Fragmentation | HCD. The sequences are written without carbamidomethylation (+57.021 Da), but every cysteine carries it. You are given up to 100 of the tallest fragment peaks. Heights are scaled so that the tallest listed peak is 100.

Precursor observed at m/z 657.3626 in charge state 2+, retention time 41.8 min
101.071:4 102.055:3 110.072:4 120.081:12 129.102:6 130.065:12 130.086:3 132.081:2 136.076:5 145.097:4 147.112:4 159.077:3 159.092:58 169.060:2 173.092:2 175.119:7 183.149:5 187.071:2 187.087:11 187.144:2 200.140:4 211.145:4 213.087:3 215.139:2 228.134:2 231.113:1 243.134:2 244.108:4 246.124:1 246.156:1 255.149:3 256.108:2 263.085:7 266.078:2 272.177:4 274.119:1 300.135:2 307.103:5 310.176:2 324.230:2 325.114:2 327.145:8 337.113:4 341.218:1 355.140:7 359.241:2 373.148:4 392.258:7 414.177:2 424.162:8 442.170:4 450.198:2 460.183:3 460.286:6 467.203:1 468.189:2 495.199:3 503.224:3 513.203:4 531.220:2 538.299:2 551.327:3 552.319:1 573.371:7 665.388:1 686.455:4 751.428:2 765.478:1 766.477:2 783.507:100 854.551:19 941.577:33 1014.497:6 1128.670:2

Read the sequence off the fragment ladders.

The 2+ precursor at m/z 657.3626 corresponds to a neutral mass of 1312.711 Da.

y series (read from the C-terminus; start 19.018, water plus a proton):
y1 175.119: +156.101 = R
y2 246.156: +71.037 = A
y3 359.241: +113.085 = L/I
y4 460.286: +101.045 = T
y5 573.371: +113.085 = L/I
y6 686.455: +113.084 = L/I
y7 783.507: +97.052 = P
y8 854.551: +71.044 = A
y9 941.577: +87.026 = S
The last y ion falls 372.14 short of MH+, which corresponds to tentatively W + W

From a start of one proton (1.007), the b ions read from the N-terminal end:
b 187.071: +186.064 = a gap, perhaps W, or A + D, or E + G
b 373.148: +186.077 = W
b 460.183: +87.035 = S
b 531.220: +71.037 = A

Result: [186.064 Da]WSAPLLTLAR, incomplete where a mass is shown. I and L are not distinguished.

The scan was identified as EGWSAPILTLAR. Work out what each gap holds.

186.064 = EG (calculated 186.064)
Calculated mass 1312.714 Da; observed 1312.711 Da.

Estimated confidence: confident, 99%
Marked peaks: a1 102.055, a2 159.077, imm(W) 159.092, b2-18 169.060, y1 175.119, PI-28 internal 183.149, b2 187.071, LT-28 internal 187.144, PI internal 211.145, LT internal 215.139, GW internal 244.108, WS-28 internal 246.124, y2 246.156, WS-18 internal 256.108, WS internal 274.119, PIL internal 324.230, b3-18 355.140, y3 359.241, b3 373.148, y7^2+ 392.258, b4-18 442.170, b4 460.183, y4 460.286, a5 503.224, b5-18 513.203, b5 531.220, y5 573.371, y6 686.455, y7-17 766.477, y7 783.507, y8 854.551, y9 941.577